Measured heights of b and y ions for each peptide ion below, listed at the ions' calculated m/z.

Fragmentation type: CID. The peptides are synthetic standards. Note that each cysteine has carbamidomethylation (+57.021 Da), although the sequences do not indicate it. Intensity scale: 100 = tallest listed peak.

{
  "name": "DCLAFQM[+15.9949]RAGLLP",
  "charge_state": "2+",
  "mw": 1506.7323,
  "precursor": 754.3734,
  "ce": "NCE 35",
  "peak_list": [[696.860, 100, "y12²⁺"], [640.300, 17, "b11²⁺"], [1279.592, 6, "b11"], [626.398, 4, "y6"], [1048.561, 2, "y9"], [583.758, 1, "b10²⁺"], [735.313, 1, "b6"], [901.492, 1, "y8"], [1109.487, 1, "b9"], [1119.598, 1, "y10"], [1392.676, 1, "b12"]]
}

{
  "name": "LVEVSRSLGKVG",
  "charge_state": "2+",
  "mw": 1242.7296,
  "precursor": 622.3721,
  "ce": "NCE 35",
  "peak_list": [[584.856, 100, "b11²⁺"], [884.520, 27, "b8"], [941.541, 18, "b9"], [1031.584, 18, "y10"], [516.296, 17, "y10²⁺"], [535.322, 16, "b10²⁺"], [803.473, 15, "y8"], [1069.636, 12, "b10"], [565.830, 11, "y11²⁺"], [528.303, 10, "b5"], [902.542, 9, "y9"], [213.160, 8, "b2"], [342.202, 8, "b3"], [360.224, 7, "y4"], [560.340, 6, "y6"], [451.775, 5, "y9²⁺"], [684.404, 5, "b6"], [771.436, 5, "b7"], [303.203, 4, "y3"], [441.271, 3, "b4"], [473.308, 3, "y5"], [716.441, 3, "y7"], [386.222, 2, "b7²⁺"], [442.764, 1, "b8²⁺"]]
}

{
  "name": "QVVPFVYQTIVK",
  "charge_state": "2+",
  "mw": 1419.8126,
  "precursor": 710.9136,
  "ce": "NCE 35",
  "peak_list": [[547.816, 100, "y9²⁺"], [1094.625, 92, "y9"], [751.435, 29, "y6"], [327.203, 21, "b3"], [1193.693, 21, "y10"], [850.503, 12, "y7"], [597.350, 11, "y10²⁺"], [228.134, 6, "b2"], [588.372, 5, "y5"], [997.572, 4, "y8"], [670.392, 3, "b6"], [460.313, 2, "y4"], [571.324, 2, "b5"], [246.181, 1, "y2"]]
}

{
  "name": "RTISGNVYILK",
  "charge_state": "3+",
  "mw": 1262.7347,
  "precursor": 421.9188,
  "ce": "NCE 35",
  "peak_list": [[536.344, 100, "y4"], [364.706, 77, "b7²⁺"], [403.742, 58, "y7²⁺"], [373.281, 42, "y3"], [629.337, 41, "b6"], [559.322, 20, "b10²⁺"], [371.240, 16, "b3"], [268.676, 15, "y4²⁺"], [515.294, 15, "b5"], [147.113, 14, "y1"], [318.210, 13, "y5²⁺"], [635.413, 13, "y5"], [375.231, 12, "y6²⁺"], [315.172, 11, "b6²⁺"], [458.272, 11, "b4"], [260.197, 10, "y2"], [446.238, 9, "b8²⁺"], [728.405, 8, "b7"], [447.258, 7, "y8²⁺"], [129.582, 5, "b2²⁺"], [502.780, 5, "b9²⁺"], [554.324, 5, "y10²⁺"], [258.156, 4, "b2"], [503.800, 4, "y9²⁺"], [187.144, 2, "y3²⁺"], [229.640, 2, "b4²⁺"], [749.456, 2, "y6"], [806.477, 2, "y7"], [186.124, 1, "b3²⁺"]]
}

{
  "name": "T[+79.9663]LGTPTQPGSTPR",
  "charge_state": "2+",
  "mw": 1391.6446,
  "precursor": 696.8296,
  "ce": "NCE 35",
  "peak_list": [[614.326, 100, "y6"], [940.485, 96, "y9"], [550.227, 31, "b5"], [521.270, 23, "y10²⁺"], [453.174, 19, "b4"], [470.746, 17, "y9²⁺"], [742.384, 12, "y7"], [460.251, 11, "y4"], [779.333, 11, "b7"], [272.172, 10, "y2"], [373.219, 10, "y3"], [1098.554, 10, "y11"], [1041.532, 8, "y10"], [295.105, 7, "b2"], [606.323, 6, "y12²⁺"], [843.432, 4, "y8"], [352.127, 3, "b3"], [651.275, 3, "b6"], [517.273, 2, "y5"], [1020.440, 2, "b10"], [1121.487, 2, "b11"]]
}

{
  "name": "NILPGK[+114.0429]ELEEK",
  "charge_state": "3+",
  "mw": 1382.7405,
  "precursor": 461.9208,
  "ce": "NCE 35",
  "peak_list": [[578.814, 100, "y9²⁺"], [522.272, 25, "y8²⁺"], [228.134, 8, "b2"], [341.218, 4, "b3"], [635.356, 3, "y10²⁺"], [276.155, 1, "y2"], [405.198, 1, "y3"], [518.282, 1, "y4"], [647.325, 1, "y5"]]
}

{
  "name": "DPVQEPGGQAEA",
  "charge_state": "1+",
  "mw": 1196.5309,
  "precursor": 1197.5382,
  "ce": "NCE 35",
  "peak_list": [[629.289, 100, "y7"], [1108.491, 46, "b11"], [908.411, 32, "b9"], [979.448, 28, "b10"], [886.390, 17, "y9"], [758.332, 13, "y8"], [569.257, 6, "b5"], [780.352, 6, "b8"], [985.458, 5, "y10"], [1082.511, 5, "y11"], [723.331, 2, "b7"]]
}

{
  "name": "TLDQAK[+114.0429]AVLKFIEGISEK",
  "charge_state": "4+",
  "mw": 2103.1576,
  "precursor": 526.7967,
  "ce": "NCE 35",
  "peak_list": [[630.683, 100, "y16³⁺"], [668.377, 26, "y17³⁺"], [582.337, 24, "y10²⁺"], [667.390, 23, "y12²⁺"], [363.187, 6, "y3"], [533.293, 6, "y5"], [215.139, 5, "b2"], [592.340, 5, "y15³⁺"], [662.336, 5, "y6"], [386.203, 4, "b6²⁺"], [823.977, 4, "y14²⁺"], [421.722, 3, "b7²⁺"], [471.256, 3, "b8²⁺"], [549.654, 3, "y14³⁺"], [330.166, 2, "b3"], [476.271, 2, "y4"], [481.617, 2, "b12³⁺"], [786.443, 2, "b13²⁺"], [788.459, 2, "y13²⁺"], [814.954, 2, "b14²⁺"], [922.488, 2, "y8"], [458.225, 1, "b4"], [665.380, 1, "b11²⁺"], [721.922, 1, "b12²⁺"], [775.420, 1, "y7"], [842.437, 1, "b7"]]
}

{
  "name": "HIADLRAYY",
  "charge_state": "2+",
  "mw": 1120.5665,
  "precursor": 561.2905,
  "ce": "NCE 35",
  "peak_list": [[871.431, 100, "y7"], [685.367, 53, "y5"], [251.150, 39, "b2"], [470.754, 31, "b8²⁺"], [437.214, 28, "b4"], [940.500, 17, "b8"], [984.515, 17, "y8"], [182.081, 11, "y1"], [800.394, 9, "y6"], [345.145, 3, "y2"], [322.187, 2, "b3"], [353.703, 2, "b6²⁺"], [389.222, 2, "b7²⁺"], [572.283, 2, "y4"], [777.437, 2, "b7"], [550.298, 1, "b5"]]
}

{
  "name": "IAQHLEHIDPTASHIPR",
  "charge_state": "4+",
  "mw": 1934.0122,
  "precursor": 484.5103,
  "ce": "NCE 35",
  "peak_list": [[607.983, 100, "y16³⁺"], [439.746, 92, "y8²⁺"], [541.618, 58, "y14³⁺"], [529.275, 43, "b9²⁺"], [415.219, 33, "b7²⁺"], [584.304, 27, "y15³⁺"], [517.595, 21, "b14³⁺"], [272.172, 19, "y2"], [385.256, 18, "y3"], [497.259, 17, "y9²⁺"], [471.761, 15, "b8²⁺"], [553.801, 14, "y10²⁺"], [261.661, 11, "y4²⁺"], [609.347, 11, "y5"], [707.360, 9, "b13²⁺"], [495.932, 8, "y13³⁺"], [743.394, 8, "y13²⁺"], [185.128, 7, "b2"], [522.315, 7, "y4"], [555.290, 7, "b15³⁺"], [628.325, 7, "b11²⁺"], [663.844, 7, "b12²⁺"], [305.177, 6, "y5²⁺"], [775.889, 6, "b14²⁺"], [878.484, 6, "y8"], [622.331, 5, "y11²⁺"], [829.432, 5, "b7"], [450.246, 4, "b4"], [458.237, 4, "y12³⁺"], [563.330, 4, "b5"], [680.384, 4, "y6"], [692.373, 4, "b6"], [313.187, 3, "b3"], [686.852, 3, "y12²⁺"], [811.924, 3, "y14²⁺"], [175.119, 2, "y1"], [340.696, 2, "y6²⁺"], [391.219, 2, "y7²⁺"], [587.641, 2, "b16³⁺"], [781.432, 2, "y7"], [293.500, 1, "y8³⁺"], [331.842, 1, "y9³⁺"], [993.511, 1, "y9"]]
}

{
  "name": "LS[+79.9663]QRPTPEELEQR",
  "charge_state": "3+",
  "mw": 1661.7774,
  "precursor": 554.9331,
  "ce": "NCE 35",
  "peak_list": [[450.725, 100, "y7²⁺"], [545.304, 58, "y4"], [432.220, 47, "y3"], [900.442, 39, "y7"], [303.178, 36, "y2"], [674.347, 31, "y5"], [860.403, 27, "b7"], [691.855, 24, "y11²⁺"], [775.354, 24, "y12²⁺"], [495.226, 14, "b8²⁺"], [382.179, 12, "b6²⁺"], [680.811, 12, "b11²⁺"], [763.350, 12, "b6"], [627.826, 11, "y10²⁺"], [501.249, 9, "y8²⁺"], [803.389, 9, "y6"], [616.290, 8, "b10²⁺"], [744.840, 7, "b12²⁺"], [175.119, 6, "y1"], [565.249, 5, "b4"], [281.090, 4, "b2"], [409.148, 4, "b3"], [549.775, 4, "y9²⁺"], [273.156, 3, "y4²⁺"], [662.302, 3, "b5"], [216.614, 2, "y3²⁺"], [283.128, 2, "b4²⁺"], [337.677, 2, "y5²⁺"], [989.445, 2, "b8"], [331.655, 1, "b5²⁺"], [559.748, 1, "b9²⁺"], [1118.488, 1, "b9"]]
}

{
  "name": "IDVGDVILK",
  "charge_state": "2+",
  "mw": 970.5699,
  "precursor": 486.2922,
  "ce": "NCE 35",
  "peak_list": [[743.466, 100, "y7"], [644.398, 51, "y6"], [229.118, 39, "b2"], [858.493, 18, "y8"], [328.187, 12, "b3"], [372.237, 6, "y7²⁺"], [587.376, 5, "y5"], [825.472, 5, "b8"], [260.197, 3, "y2"], [472.349, 3, "y4"], [712.388, 3, "b7"], [147.113, 2, "y1"], [373.281, 2, "y3"], [385.208, 1, "b4"], [500.235, 1, "b5"], [599.304, 1, "b6"]]
}